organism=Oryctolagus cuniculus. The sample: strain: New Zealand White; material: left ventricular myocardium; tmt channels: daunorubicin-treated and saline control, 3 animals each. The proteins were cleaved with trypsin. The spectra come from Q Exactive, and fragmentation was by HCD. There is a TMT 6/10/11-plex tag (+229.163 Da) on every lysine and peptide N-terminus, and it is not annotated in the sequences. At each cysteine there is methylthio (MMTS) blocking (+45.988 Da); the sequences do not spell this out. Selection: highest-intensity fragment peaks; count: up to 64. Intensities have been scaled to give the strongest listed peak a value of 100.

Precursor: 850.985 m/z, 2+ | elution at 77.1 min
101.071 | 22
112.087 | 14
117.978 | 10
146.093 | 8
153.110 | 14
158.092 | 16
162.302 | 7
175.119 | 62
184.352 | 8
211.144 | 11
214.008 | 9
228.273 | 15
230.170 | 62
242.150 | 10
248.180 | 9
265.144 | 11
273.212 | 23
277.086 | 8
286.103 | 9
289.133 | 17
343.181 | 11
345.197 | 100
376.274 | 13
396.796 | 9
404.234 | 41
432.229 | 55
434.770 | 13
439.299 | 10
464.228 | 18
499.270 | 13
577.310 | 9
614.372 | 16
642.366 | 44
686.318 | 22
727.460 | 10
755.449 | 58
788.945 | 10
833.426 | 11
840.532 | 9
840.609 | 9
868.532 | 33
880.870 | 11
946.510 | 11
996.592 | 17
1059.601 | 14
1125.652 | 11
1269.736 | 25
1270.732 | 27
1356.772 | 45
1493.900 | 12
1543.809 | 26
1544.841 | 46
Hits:
#1 DSPLLLQQISAMR (0.99)
Mods: only the fixed ones
Calculated mass: 1699.9494 Da
Backbone bonds with an ion: 9 of 12
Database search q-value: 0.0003
From protein: Dynactin subunit 1 (DCTN1, G1T926)
Protein's organism: Oryctolagus cuniculus
Observed mass: 1699.955 Da
Annotated peaks:
101.071 | 22 "imm(Q)"
112.087 | 14 "imm(R-NH3)"
117.978 | 10 "?"
146.093 | 8 "?"
153.110 | 14 "?"
158.092 | 16 "y_1-NH3"
162.302 | 7 "?"
175.119 | 62 "y_1"
184.352 | 8 "?"
211.144 | 11 "internal PL"
214.008 | 9 "?"
228.273 | 15 "?"
230.170 | 62 "intact tag"
242.150 | 10 "internal LQ"
248.180 | 9 "?"
265.144 | 11 "?"
273.212 | 23 "?"
277.086 | 8 "?"
286.103 | 9 "?"
289.133 | 17 "y_2-NH3"
343.181 | 11 "?"
345.197 | 100 "b_1"
376.274 | 13 "?"
396.796 | 9 "?"
404.234 | 41 "a_2"
432.229 | 55 "b_2"
434.770 | 13 "?"
439.299 | 10 "?"
464.228 | 18 "y_4"
499.270 | 13 "?"
577.310 | 9 "y_5"
614.372 | 16 "a_4"
642.366 | 44 "b_4"
686.318 | 22 "?"
727.460 | 10 "?"
755.449 | 58 "b_5"
788.945 | 10 "?"
833.426 | 11 "y_7"
840.532 | 9 "?"
840.609 | 9 "?"
868.532 | 33 "b_6"
880.870 | 11 "?"
946.510 | 11 "y_8"
996.592 | 17 "b_7"
1059.601 | 14 "y_9"
1125.652 | 11 "?"
1269.736 | 25 "y_11"
1270.732 | 27 "y_11 M+1"
1356.772 | 45 "y_12"
1493.900 | 12 "?"
1543.809 | 26 "?"
1544.841 | 46 "?"